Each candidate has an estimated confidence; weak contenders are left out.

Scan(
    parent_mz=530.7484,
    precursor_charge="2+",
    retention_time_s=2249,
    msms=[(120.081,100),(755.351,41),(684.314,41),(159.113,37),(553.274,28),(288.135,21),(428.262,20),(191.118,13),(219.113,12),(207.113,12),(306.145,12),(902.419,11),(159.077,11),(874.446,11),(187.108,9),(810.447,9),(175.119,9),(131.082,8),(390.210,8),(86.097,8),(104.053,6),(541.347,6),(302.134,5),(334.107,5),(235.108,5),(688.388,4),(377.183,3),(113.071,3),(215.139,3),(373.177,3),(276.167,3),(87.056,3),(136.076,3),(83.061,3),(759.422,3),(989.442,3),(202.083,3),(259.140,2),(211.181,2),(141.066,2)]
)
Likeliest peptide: ASFAMYNTR
Match confidence: 0.99
PTMs: none
Molecular formula: C46H69N13O14S
Mass error: +1.4 ppm
Explained intensity: 72%
Backbone bonds with an ion: 7 of 8
Protein match: Cysteine desulfurase (Pden_3970, A1B942)
Taxon: Paracoccus denitrificans
Measured neutral mass: 1059.482 Da
Order not fixed by the main ion series: A1-S2
Matched peaks: 87.056 = immonium N, 104.053 = immonium M, 120.081 = immonium F, 131.082 = a2, 136.076 = immonium Y, 141.066 = b2-H2O, 159.077 = b2, 175.119 = y1, 191.118 = internal FA-CO, 207.113 = internal SF-CO, 219.113 = internal FA, 235.108 = internal SF, 259.140 = y2-NH3, 276.167 = y2, 288.135 = b3-H2O, 306.145 = b3, 377.183 = b4, 390.210 = y3, 553.274 = y4, 684.314 = y5, 755.351 = y6, 902.419 = y7

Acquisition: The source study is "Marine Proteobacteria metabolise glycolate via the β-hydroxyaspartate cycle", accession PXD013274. Sample source (organism): Paracoccus denitrificans PD1222. Experimental condition: strain: PD1222; material: cells; time: mid-exponential phase; extract: SDS lysate, tryptic peptides (SP3). The digestion used trypsin. Spectrometer: Q Exactive.